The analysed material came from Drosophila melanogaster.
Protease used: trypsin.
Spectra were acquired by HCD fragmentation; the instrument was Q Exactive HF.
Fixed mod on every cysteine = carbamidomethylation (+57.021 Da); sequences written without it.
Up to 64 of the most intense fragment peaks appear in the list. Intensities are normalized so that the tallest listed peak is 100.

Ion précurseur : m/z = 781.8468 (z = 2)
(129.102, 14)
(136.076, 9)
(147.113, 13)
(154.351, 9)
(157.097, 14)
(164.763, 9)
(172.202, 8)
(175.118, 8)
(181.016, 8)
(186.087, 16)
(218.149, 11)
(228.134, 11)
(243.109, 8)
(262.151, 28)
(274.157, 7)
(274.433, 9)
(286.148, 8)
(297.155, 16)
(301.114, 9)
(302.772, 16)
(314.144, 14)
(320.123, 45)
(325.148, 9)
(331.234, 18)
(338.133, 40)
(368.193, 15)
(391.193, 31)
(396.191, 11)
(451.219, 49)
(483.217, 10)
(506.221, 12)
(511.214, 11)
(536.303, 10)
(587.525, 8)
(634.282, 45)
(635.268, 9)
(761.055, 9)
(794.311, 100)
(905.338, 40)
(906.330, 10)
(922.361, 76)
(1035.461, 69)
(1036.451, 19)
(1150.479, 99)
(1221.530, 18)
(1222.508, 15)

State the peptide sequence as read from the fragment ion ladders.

A precursor at m/z 781.8468 with charge 2+ means a neutral mass of 1561.679 Da.

Stepping through the y ions from the C-terminus, beginning from water plus a proton (19.018):
y1 175.118: +156.100 = R
y2 262.151: +87.033 = S
y3 391.193: +129.042 = E
y4 506.221: +115.028 = D
y? 634.282: +128.061 = a gap, perhaps Q, or A + G
y? 794.311: +160.029 = C(+57.02)
y? 922.361: +128.050 = Q
y? 1035.461: +113.100 = L/I
y? 1150.479: +115.018 = D
Last y ion to MH+: 412.21 = a gap, not read here

Stepping through the b ions from the N-terminus, beginning from a proton (1.007):
b? 157.097: +156.090 = a gap, perhaps R, or G + V
b? 228.134: +71.037 = A

Given the precursor mass, the b ion at 228.134 and the y ion at 1150.479 break bonds that are 185.08 apart: a gap, perhaps A + N, or G + Q

Result: [156.090 Da]A[185.08 Da]DLQC[128.061 Da]DESR, incomplete where a mass is shown. Read L as L or I.

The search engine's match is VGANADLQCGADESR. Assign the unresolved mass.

156.090: VG, 156.090 by calculation
185.08: NA, 185.080 by calculation
128.061: GA, 128.059 by calculation
Calculated mass 1561.679 Da; observed 1561.679 Da.

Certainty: 99%
Ions assigned: {"175.118": "y1 +R", "262.151": "y2 +S", "391.193": "y3 +E", "506.221": "y4 +D", "634.282": "y6 +GA", "794.311": "y7 +C", "922.361": "y8 +Q", "1035.461": "y9 +L", "1150.479": "y10 +D", "157.097": "b2 +VG", "228.134": "b3 +A", "905.338": "y8-NH3", "325.148": "b4-NH3", "396.191": "b5-NH3", "511.214": "b6-NH3", "129.102": "a2", "186.087": "int AN", "243.109": "int GAN", "301.114": "int NAD", "314.144": "int GANA"}